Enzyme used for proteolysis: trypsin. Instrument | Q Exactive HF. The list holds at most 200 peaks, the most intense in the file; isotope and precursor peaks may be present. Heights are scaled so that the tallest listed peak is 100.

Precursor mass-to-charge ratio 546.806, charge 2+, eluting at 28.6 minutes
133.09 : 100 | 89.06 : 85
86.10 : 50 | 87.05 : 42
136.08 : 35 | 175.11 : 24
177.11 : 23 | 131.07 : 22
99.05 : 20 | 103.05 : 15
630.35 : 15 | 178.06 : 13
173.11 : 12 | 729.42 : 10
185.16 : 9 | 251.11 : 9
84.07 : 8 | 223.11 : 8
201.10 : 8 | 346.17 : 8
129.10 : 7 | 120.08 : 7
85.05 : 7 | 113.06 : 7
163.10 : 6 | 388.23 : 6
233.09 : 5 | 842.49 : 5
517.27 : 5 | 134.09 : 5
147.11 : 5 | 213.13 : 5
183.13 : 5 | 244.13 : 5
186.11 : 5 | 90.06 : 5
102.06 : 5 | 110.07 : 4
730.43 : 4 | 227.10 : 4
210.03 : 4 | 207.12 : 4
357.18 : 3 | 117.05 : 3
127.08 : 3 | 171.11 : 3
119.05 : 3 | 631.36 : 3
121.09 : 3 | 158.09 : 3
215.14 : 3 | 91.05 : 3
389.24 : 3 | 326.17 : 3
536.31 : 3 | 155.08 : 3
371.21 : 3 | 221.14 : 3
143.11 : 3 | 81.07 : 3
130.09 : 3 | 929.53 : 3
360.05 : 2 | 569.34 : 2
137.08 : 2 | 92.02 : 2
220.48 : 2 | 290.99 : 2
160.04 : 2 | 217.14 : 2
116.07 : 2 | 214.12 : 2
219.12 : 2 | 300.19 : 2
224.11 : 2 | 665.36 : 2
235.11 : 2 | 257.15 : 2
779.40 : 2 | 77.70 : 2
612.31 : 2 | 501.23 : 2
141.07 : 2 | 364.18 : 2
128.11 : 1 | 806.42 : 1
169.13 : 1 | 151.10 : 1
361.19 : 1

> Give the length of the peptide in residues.
The peptide has 9 residues.

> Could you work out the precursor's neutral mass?
M = (m/z − 1.00728) × 2 = 1091.597 Da.

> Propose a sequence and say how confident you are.
YSLVLENVR (prob. 0.99)

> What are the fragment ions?
388.23 -> y3; 517.27 -> y4; 630.35 -> y5; 729.42 -> y6; 842.49 -> y7; 929.53 -> y8; 364.18 -> b3; 158.09 -> y1-NH3; 257.15 -> y2-NH3; 371.21 -> y3-NH3; 233.09 -> b2-H2O; 346.17 -> b3-H2O; 223.11 -> a2; 300.19 -> SLV internal; 357.18 -> LEN internal; 86.10 -> imm L/I; 102.06 -> imm E; 136.08 -> imm Y; 137.08 -> imm Y 13C; 631.36 -> y5 13C; 730.43 -> y6 13C

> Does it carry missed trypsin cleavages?
None.

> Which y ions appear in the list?
y3, y4, y5, y6, y7 and y8.

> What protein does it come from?
VPS10 domain-containing receptor SorCS2 (Sorcs2, Q9EPR5), residues 424 to 432.